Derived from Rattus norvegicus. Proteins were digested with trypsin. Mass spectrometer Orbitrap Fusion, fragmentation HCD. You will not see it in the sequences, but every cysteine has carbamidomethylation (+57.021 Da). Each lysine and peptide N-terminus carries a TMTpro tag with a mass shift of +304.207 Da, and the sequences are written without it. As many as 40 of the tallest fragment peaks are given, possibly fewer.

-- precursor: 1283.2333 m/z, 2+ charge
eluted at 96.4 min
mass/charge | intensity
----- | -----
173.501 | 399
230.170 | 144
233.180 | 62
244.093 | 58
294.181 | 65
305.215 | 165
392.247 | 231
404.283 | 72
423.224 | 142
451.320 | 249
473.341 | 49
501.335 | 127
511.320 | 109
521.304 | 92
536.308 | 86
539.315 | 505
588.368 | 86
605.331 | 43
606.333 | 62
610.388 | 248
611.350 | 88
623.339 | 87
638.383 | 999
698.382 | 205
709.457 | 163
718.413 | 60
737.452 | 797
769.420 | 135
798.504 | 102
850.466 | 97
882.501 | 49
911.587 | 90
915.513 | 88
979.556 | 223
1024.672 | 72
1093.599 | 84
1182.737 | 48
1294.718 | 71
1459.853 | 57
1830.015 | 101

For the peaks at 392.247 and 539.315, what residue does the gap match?
For a gap of 147.068, the match is phenylalanine (F), with residue mass 147.068.

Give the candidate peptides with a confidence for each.
#1 SFVVPPVELSINPLASCK, secure

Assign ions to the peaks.
294.18 internal-VPP
305.22 tag ion
392.25 b(1)+
423.22 internal-PPVE
451.32 y(1)+
511.32 a(2)+
521.30 b(2)-H2O+
536.31 internal-PPVEL
539.32 b(2)+
610.39 a(3)+
611.35 y(2)+
623.34 internal-PPVELS
638.38 b(3)+
698.38 y(3)+
709.46 a(4)+
737.45 b(4)+
769.42 y(4)+
882.50 y(5)+
979.56 y(6)+
1093.60 y(7)+

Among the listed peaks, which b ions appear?
b1, b2, b3 and b4.

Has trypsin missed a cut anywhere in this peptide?
No missed cleavages.

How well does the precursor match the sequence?
We calculate m/z 1283.2339, so the error is -0.5 ppm.